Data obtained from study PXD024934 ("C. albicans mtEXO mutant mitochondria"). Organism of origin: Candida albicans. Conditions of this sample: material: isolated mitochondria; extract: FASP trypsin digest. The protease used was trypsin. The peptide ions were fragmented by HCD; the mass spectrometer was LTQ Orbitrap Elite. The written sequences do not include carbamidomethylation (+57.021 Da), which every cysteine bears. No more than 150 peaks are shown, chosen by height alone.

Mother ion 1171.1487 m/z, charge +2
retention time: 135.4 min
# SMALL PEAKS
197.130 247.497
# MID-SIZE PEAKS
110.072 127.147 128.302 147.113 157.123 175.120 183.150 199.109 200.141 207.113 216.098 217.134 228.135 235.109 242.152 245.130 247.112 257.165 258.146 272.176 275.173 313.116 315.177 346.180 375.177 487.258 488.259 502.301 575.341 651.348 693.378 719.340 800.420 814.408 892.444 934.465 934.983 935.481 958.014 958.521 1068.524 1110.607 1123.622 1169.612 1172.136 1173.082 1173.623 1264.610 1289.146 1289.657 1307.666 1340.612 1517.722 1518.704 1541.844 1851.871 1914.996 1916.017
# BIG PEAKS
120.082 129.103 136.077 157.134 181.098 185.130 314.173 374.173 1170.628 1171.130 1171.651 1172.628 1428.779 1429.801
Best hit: AIELPFEIPKDNPVYINIQK
Probability: 90%
Mods: none
Theoretical neutral mass: 2340.2729 Da
Precursor error: +4.2 ppm
Share of listed intensity explained: 41%
Protein: Protein RER1 (CAALFM_C703800WA, A0A1D8PRG8)
Location: 2-21
Taxon: Candida albicans
Neutral mass: 2340.283 Da
Stretches of unproven order: A1-I2, P5-E7, P9-I16, N17-I18
Labelled peaks:
b2: 185.130
b3: 314.173
a2: 157.134
int(PFE): 374.173
y12: 1428.779
y1-H2O: 129.103
imm. Y: 136.077
imm. F: 120.082
y16^2 M+1: 958.521
y16: 1914.996
y16^2: 958.014
int(ELPF): 487.258
b7: 800.420
y2-NH3: 258.146
y4: 502.301
y2: 275.173
b3 M+1: 315.177
y1: 147.113
y13: 1541.844
int(PFE) M+1: 375.177
int(PKDNPV): 651.348
int(ELPF) M+1: 488.259